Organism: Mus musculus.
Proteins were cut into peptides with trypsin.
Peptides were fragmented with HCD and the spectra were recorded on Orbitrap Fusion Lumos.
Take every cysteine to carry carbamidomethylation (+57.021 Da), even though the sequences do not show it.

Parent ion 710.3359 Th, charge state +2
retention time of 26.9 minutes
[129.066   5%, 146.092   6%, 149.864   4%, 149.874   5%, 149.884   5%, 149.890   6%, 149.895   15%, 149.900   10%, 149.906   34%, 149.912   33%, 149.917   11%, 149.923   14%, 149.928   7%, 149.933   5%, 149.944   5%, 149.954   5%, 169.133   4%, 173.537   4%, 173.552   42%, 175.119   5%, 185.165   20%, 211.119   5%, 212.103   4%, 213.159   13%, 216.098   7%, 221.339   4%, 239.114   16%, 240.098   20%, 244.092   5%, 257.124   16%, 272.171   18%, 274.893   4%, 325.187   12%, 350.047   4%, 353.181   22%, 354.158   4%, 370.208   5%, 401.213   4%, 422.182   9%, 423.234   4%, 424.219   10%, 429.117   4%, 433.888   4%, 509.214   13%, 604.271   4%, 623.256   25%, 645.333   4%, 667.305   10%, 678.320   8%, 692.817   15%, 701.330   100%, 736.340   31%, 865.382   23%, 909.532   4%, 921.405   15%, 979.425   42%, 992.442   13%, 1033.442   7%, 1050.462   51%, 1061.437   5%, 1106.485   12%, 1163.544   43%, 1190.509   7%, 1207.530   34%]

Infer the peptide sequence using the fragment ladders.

Precursor (2+) at m/z 710.3359: neutral mass 1418.657 Da.

Stepping through the y ions from the C-terminus, beginning from water plus a proton (19.018):
y1 175.119: +156.101 = R
y3 422.182: +247.063 = a gap (could be C(+57.02) + S, in either order)
y4 509.214: +87.032 = S
y5 623.256: +114.042 = N
y6 736.340: +113.084 = L/I
y7 865.382: +129.042 = E
y8 979.425: +114.043 = N
y9 1050.462: +71.037 = A
y10 1163.544: +113.082 = L/I
Delta mass, final y ion to intact peptide (MH+): 256.12 = perhaps Q + Q

b ladder as read from the N-terminus, with a proton (1.007) as the base:
b2 257.124: +256.117 = perhaps Q + Q
b3 370.208: +113.084 = L/I

These steps get as far as (256.117 Da)LANELNS(247.063 Da)R, leaving the gaps open. Leu and Ile weigh the same, so both are written L.

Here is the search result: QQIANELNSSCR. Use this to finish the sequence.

The gap of 256.117 is QQ, calculated 256.117.
The gap of 247.063 is SC[Carbamidomethyl], calculated 247.063.
The peptide's calculated mass is 1418.657 Da.

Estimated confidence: 99%
Assignments: 175.119: y1, 216.098: int(NE-CO), 239.114: b2-H2O, 240.098: b2-NH3, 244.092: int(NE), 257.124: b2, 353.181: b3-NH3, 370.208: b3, 422.182: y3, 423.234: b4-H2O, 424.219: b4-NH3, 509.214: y4, 623.256: y5, 667.305: b6-NH3, 701.330: precursor-H2O(2+), 736.340: y6, 865.382: y7, 979.425: y8, 1033.442: y9-NH3, 1050.462: y9, 1163.544: y10
Probably mixed in: VITNANENYEPR [z=2] - 213.159: b2, 272.171: y2, 401.213: y3, 678.320: y5, 921.405: y7, 992.442: y8, 1106.485: y9, 1207.530: y10